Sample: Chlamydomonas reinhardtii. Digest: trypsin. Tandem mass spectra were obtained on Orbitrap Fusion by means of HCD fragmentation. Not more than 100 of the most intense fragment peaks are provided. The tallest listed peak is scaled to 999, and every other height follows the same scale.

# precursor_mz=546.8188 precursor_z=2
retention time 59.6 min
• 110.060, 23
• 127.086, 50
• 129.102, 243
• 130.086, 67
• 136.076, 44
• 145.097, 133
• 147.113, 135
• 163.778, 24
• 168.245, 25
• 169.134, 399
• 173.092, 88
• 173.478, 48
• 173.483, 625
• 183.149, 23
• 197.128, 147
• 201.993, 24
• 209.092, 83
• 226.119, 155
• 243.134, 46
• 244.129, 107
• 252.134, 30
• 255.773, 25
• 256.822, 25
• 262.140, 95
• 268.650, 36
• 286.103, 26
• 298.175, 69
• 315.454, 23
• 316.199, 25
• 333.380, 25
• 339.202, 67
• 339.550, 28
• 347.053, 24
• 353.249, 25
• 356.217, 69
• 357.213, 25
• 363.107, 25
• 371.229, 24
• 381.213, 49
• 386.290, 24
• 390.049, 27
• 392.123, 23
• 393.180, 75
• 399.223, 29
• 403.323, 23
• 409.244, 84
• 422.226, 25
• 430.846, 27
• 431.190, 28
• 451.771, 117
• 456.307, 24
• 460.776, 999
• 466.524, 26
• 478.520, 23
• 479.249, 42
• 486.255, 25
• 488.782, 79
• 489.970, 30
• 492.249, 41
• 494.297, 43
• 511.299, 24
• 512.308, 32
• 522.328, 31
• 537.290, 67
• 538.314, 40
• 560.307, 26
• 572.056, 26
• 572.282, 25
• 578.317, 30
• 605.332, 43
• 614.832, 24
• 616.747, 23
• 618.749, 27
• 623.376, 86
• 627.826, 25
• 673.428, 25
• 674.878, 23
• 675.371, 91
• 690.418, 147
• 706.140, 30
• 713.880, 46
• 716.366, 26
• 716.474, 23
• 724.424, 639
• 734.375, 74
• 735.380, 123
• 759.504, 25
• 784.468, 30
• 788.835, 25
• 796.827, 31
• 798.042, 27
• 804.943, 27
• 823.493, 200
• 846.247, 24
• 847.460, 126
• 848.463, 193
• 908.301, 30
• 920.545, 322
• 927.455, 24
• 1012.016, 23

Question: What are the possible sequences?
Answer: ATPVTTIYVK, probability 99%

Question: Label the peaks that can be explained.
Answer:
m/z 129.102: y(1)-H2O
m/z 130.086: y(1)-NH3
m/z 136.076: imm. Y
m/z 145.097: a(2)
m/z 147.113: y(1)
m/z 169.134: internal PV-CO
m/z 173.092: b(2)
m/z 197.128: internal PV
m/z 252.134: b(3)-H2O
m/z 298.175: internal TPV
m/z 399.223: internal TPVT
m/z 409.244: y(3)
m/z 451.771: y(8)-H2O²⁺
m/z 460.776: y(8)²⁺
m/z 479.249: internal TTIY
m/z 511.299: y(9)²⁺
m/z 512.308: internal PVTTI
m/z 522.328: y(4)
m/z 623.376: y(5)
m/z 675.371: internal PVTTIY
m/z 724.424: y(6)
m/z 823.493: y(7)
m/z 847.460: b(8)
m/z 920.545: y(8)
Probable second peptide in the scan: DKLELVMDK, charge 2, m/z 545.79; its peaks: b(2) 244.129, y(2) 262.140, b(3) 357.213, y(3) 393.180, b(4) 486.255, y(4) 492.249, y(5) 605.332, y(6) 734.375